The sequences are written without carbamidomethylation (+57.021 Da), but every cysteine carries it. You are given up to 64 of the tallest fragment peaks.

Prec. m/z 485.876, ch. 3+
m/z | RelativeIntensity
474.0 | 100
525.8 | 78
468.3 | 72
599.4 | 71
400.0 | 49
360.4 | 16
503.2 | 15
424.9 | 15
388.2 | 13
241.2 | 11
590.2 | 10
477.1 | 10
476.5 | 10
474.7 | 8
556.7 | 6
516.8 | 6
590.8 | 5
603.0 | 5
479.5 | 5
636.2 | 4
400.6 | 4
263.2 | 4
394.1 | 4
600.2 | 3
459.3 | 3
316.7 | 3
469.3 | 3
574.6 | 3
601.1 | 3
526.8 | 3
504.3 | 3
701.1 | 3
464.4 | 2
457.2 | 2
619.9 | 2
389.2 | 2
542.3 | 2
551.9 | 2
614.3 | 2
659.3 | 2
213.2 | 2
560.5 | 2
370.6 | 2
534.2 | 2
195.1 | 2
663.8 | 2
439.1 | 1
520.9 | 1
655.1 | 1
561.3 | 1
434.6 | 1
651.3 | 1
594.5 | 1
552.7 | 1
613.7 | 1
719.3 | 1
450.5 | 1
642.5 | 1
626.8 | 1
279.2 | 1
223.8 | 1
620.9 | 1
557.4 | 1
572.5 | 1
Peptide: EEFDSESWRDR (confidence 99%)
Mods: none
Elemental formula: C61H86N18O24
Monoisotopic mass: 1454.6062 Da
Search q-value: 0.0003
Order not shown by the fragments: E6-S7, W8-R11
Marked peaks: b2-H2O (241.2), y4^2 (316.7), y5^2 or b6-H2O^2 (360.4), b3-H2O (388.2), b3-H2O iso1 (389.2), y9^3 (400.0), y6^2 (424.9), y7^2 (468.3), b4-H2O (503.2), b4-H2O iso1 (504.3), y8^2 (525.8), b5-H2O or y9-H2O^2 (590.2), y9^2 (599.4)

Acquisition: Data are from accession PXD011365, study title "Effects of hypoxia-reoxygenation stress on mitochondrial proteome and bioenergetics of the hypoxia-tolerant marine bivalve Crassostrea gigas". Organism: Magallana gigas. Sample conditions: material: gill mitochondria; extract: phosphoprotein-enriched mitochondrial proteins. Digestion was done with trypsin. Expect fragment mass errors of up to 0.5 m/z.